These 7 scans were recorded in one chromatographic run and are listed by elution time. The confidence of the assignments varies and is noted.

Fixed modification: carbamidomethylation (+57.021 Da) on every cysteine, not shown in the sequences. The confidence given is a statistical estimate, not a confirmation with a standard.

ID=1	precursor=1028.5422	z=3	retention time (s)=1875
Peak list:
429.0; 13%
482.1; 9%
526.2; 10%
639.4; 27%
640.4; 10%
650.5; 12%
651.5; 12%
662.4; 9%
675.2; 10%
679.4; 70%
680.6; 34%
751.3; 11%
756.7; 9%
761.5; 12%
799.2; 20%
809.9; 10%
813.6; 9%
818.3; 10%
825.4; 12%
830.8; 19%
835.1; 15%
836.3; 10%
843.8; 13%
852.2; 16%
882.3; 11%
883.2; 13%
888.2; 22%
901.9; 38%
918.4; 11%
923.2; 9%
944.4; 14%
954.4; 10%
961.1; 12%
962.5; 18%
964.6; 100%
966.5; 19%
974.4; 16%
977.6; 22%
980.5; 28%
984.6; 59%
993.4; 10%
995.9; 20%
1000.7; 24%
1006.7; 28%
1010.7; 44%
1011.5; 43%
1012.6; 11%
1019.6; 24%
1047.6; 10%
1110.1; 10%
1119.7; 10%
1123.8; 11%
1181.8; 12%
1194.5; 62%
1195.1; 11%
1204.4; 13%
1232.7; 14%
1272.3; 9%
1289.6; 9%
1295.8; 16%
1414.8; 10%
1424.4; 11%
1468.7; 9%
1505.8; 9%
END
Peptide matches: unknown

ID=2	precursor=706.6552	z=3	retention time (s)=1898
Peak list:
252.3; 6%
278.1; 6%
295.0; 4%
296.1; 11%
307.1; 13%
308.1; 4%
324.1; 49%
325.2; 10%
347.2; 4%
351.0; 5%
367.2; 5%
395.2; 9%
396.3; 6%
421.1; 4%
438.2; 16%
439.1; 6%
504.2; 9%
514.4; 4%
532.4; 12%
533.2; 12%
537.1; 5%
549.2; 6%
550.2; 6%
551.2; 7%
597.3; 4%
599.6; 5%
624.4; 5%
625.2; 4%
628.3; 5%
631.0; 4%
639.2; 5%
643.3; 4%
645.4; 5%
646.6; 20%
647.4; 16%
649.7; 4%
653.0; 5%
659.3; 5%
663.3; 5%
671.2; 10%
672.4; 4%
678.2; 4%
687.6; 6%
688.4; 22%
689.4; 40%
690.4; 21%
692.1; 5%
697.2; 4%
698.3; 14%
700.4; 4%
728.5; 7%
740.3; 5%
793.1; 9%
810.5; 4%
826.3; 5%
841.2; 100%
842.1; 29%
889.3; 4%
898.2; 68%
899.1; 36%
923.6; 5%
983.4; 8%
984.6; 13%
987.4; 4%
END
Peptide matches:
* YCNPQYSQGAFDGEAVRR | 0.85
Precursor mass error: +2.5 ppm
Explained intensity: 36%
Residues whose order the peaks leave open: Y1-C2, P4-Q5, S7-R18
Marked peaks: a2 (296.1), b2 (324.1), b3-NH3 (421.1), b3 (438.2), b3 M+1 (439.1), b5 (663.3), y13++ (728.5), b6 (826.3), y15++ (841.2), y16++ (898.2)

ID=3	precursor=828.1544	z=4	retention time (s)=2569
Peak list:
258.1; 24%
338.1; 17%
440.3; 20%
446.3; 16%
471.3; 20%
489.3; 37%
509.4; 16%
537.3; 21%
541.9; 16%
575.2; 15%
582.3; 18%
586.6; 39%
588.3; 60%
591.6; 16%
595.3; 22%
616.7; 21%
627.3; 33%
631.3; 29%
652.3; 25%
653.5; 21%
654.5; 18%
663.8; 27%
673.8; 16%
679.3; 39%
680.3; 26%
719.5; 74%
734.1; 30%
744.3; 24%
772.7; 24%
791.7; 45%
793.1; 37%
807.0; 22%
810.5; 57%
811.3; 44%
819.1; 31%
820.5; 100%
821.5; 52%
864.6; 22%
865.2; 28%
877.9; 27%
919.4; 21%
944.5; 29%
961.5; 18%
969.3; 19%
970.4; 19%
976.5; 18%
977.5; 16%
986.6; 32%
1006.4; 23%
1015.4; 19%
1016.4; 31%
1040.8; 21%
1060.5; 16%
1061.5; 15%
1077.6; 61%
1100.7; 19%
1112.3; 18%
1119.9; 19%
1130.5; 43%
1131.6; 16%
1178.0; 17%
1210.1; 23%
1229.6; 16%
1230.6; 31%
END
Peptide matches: no peptide assigned

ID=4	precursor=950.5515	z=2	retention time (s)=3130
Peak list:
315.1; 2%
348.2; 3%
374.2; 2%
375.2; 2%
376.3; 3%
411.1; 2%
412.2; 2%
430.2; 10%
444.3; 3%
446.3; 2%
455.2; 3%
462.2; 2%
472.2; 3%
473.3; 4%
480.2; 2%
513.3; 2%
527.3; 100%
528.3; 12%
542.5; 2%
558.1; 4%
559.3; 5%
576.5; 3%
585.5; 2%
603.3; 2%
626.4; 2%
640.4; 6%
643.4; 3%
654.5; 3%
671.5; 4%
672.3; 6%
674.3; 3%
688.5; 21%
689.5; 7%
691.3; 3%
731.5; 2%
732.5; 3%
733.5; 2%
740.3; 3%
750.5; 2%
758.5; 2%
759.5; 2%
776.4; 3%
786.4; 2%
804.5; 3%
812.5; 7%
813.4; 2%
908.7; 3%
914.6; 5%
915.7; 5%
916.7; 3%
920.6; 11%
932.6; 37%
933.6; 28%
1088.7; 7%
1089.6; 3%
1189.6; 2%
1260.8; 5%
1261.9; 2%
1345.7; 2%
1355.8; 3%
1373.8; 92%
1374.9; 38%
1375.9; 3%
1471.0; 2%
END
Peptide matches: not identified

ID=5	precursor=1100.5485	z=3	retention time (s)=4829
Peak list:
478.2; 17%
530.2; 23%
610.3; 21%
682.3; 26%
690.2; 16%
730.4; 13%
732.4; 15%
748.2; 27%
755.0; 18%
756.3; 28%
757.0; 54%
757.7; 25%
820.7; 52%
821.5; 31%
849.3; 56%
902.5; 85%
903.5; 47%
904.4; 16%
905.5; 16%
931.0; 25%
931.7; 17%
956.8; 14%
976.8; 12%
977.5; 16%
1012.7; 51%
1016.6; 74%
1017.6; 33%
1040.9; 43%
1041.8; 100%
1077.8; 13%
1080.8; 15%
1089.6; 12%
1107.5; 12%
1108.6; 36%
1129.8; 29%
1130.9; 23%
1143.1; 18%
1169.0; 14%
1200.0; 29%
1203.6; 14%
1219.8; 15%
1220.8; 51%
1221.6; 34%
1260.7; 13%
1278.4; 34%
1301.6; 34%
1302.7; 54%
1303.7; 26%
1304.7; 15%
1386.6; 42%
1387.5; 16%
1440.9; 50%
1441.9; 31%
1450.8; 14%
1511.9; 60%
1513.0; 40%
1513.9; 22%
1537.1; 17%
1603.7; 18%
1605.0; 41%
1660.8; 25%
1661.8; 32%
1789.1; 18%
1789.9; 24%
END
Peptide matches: none found

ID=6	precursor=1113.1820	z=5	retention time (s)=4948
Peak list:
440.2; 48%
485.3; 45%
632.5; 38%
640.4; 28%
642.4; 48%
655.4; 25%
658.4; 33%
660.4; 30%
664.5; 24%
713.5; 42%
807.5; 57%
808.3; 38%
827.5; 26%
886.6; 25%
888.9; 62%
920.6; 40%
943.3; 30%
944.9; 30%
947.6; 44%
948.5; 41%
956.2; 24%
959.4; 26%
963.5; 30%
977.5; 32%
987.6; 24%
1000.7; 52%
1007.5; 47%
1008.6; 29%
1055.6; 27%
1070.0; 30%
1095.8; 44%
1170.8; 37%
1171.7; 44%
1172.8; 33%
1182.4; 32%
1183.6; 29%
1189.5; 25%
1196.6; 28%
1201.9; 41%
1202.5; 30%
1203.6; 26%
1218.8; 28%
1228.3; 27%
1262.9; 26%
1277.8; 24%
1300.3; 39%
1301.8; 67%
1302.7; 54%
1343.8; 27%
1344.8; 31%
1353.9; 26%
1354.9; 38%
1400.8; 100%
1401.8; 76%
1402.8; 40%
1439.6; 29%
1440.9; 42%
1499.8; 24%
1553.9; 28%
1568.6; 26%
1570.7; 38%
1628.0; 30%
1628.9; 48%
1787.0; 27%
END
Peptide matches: no peptide assigned

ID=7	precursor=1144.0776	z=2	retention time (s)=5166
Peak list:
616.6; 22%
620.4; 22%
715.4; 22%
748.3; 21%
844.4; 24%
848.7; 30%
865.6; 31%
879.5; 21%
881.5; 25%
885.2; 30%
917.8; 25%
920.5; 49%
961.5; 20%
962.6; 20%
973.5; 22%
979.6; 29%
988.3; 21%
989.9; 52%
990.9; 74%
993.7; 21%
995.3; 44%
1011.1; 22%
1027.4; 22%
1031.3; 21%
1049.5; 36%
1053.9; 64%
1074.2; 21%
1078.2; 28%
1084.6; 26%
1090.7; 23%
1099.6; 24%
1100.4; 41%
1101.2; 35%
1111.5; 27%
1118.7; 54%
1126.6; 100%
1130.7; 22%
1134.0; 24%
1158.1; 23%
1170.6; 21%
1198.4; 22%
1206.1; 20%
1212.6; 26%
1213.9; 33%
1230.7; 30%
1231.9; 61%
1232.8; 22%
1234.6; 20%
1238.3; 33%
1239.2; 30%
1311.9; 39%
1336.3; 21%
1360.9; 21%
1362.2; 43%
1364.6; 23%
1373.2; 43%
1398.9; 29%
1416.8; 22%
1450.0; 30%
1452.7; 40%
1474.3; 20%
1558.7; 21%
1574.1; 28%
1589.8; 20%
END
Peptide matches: no reliable match

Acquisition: The specimen is from Cutibacterium granulosum DSM 20700. Proteins were cut into peptides with trypsin. Peptides were fragmented with CID and the spectra were recorded on Orbitrap Fusion Lumos. Fragment m/z values are accurate only to about 0.5.